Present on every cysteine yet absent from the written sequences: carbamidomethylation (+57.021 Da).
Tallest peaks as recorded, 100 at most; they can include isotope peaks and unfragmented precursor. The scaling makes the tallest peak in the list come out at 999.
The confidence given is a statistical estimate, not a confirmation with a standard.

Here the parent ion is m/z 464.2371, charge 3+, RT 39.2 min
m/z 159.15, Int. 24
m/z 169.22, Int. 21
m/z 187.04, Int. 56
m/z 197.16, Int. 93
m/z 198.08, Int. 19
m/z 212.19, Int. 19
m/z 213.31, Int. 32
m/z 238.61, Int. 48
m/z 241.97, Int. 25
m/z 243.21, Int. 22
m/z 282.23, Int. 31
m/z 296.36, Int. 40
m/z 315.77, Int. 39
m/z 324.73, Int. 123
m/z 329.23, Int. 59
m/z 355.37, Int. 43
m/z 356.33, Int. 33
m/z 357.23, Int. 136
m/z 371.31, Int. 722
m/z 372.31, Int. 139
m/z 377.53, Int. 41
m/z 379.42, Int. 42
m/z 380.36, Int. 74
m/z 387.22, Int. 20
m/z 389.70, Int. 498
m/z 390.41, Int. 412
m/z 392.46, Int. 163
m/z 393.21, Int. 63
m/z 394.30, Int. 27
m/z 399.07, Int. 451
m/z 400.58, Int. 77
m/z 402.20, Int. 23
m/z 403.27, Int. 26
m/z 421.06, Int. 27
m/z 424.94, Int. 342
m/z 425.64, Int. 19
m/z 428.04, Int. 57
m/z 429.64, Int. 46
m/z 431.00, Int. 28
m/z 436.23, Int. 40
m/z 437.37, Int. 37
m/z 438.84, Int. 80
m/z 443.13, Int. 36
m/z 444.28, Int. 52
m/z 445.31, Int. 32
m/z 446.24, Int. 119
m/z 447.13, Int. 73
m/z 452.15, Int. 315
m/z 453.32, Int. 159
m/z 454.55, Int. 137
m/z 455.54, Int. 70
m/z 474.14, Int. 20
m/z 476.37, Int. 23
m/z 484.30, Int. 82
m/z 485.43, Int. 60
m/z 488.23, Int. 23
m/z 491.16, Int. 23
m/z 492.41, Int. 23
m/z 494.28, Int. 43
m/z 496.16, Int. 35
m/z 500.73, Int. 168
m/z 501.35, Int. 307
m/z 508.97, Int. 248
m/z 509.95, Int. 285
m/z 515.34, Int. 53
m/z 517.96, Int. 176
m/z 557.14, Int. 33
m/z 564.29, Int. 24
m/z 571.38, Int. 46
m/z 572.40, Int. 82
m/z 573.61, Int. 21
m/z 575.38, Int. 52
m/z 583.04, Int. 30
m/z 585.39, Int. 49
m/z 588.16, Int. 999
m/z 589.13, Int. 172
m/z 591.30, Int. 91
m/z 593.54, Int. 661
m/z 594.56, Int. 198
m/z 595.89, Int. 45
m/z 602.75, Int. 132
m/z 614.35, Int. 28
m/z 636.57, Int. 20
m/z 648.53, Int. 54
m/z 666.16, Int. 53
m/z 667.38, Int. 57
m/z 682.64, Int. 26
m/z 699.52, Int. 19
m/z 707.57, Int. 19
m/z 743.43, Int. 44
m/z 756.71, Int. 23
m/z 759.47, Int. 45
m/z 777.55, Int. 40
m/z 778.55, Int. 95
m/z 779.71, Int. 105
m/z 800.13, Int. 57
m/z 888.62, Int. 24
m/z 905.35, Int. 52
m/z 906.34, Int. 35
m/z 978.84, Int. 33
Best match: DAGLSAVEGPTAFR
Assignment confidence: 99%
Modified residues: none
Calculated mass: 1389.6888 Da
Mass error: +0.5 ppm
Intensity explained: 18%
Cleavages seen: 9 of 13
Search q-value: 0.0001
Precursor neutral mass: 1389.689 Da
Order not shown by the fragments: D1-A2, G3-L4, A12-R14
Peak identities: 197.16 is y3^2, 494.28 is y4, 591.30 is y5, 324.73 is y6^2, 389.70 is y7^2, 438.84 is y8^2, 517.96 is y10^2, 602.75 is y12^2, 187.04 is b2, 357.23 is b4, 444.28 is b5, 515.34 is b6, 614.35 is b7, 743.43 is b8, 508.97 is y10-H2O^2

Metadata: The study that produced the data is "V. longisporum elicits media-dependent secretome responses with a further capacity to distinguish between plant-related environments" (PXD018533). Organism of origin: Verticillium longisporum. The study compares the secreted proteins (exoproteome) of the vascular plant pathogen Verticillium longisporum grown in different media, including non-plant media, pectin-rich simulated xylem medium and xylem sap extracted from Brassica napus. Pre-grown mycelium was shifted into each medium for four days, and supernatant proteins were analysed by gel-based label-free LC-MS/MS. The sample: strain: Vl43; material: culture supernatant (exoproteome); medium: simulated xylem medium; time: 4 days in test medium after 4 days pre-culture. enzyme=trypsin. Instrument used: LTQ Orbitrap Velos. Fragmentation used: CID. Fragment tolerance: 0.5 m/z.